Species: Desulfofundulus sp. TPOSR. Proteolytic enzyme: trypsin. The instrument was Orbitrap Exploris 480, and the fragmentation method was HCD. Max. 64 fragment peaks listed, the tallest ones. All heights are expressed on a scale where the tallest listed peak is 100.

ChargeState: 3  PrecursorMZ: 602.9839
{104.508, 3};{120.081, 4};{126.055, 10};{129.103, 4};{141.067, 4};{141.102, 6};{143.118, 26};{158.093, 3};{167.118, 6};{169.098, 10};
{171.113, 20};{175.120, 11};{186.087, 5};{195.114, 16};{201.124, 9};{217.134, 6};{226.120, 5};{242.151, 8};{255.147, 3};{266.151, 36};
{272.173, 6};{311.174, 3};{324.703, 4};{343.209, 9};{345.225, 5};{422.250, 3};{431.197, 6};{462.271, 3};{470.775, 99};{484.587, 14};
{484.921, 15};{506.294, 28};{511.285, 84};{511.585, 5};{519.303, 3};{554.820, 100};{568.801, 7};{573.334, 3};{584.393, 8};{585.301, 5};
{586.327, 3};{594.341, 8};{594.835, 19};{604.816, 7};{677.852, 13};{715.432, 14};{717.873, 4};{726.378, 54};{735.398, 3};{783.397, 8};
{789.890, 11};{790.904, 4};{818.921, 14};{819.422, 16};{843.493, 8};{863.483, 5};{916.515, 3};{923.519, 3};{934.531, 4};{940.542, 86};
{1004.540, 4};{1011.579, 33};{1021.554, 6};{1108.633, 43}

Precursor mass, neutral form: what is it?
Multiplying (m/z − 1.00728) by 3 gives a neutral mass of 1805.930 Da.

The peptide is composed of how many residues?
16 residues long.

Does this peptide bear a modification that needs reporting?
None to report.

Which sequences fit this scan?
AVANPFADPFEFRVAR (confidence 99%)

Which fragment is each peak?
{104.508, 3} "?";{120.081, 4} "imm. F";{126.055, 10} "?";{129.103, 4} "?";{141.067, 4} "?";{141.102, 6} "?";{143.118, 26} "a2";{158.093, 3} "y1-NH3";{167.118, 6} "?";{169.098, 10} "?";
{171.113, 20} "b2";{175.120, 11} "y1";{186.087, 5} "?";{195.114, 16} "?";{201.124, 9} "?";{217.134, 6} "?";{226.120, 5} "?";{242.151, 8} "b3";{255.147, 3} "?";{266.151, 36} "?";
{272.173, 6} "?";{311.174, 3} "?";{324.703, 4} "y5++";{343.209, 9} "?";{345.225, 5} "y3";{422.250, 3} "?";{431.197, 6} "int. PFAD";{462.271, 3} "?";{470.775, 99} "?";{484.587, 14} "?";
{484.921, 15} "?";{506.294, 28} "?";{511.285, 84} "y8++";{511.585, 5} "?";{519.303, 3} "?";{554.820, 100} "?";{568.801, 7} "y9++";{573.334, 3} "?";{584.393, 8} "?";{585.301, 5} "?";
{586.327, 3} "?";{594.341, 8} "?";{594.835, 19} "?";{604.816, 7} "?";{677.852, 13} "y11++";{715.432, 14} "?";{717.873, 4} "y12-NH3++";{726.378, 54} "y12++";{735.398, 3} "?";{783.397, 8} "y13++";
{789.890, 11} "?";{790.904, 4} "?";{818.921, 14} "y14++";{819.422, 16} "y14++ isotope";{843.493, 8} "?";{863.483, 5} "?";{916.515, 3} "?";{923.519, 3} "?";{934.531, 4} "?";{940.542, 86} "?";
{1004.540, 4} "y8-NH3";{1011.579, 33} "?";{1021.554, 6} "y8";{1108.633, 43} "?"

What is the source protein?
Methylenetetrahydrofolate reductase (SAMN02745219_00964, A0A1M6DLP4, Desulfofundulus thermosubterraneus), residues 161 to 176.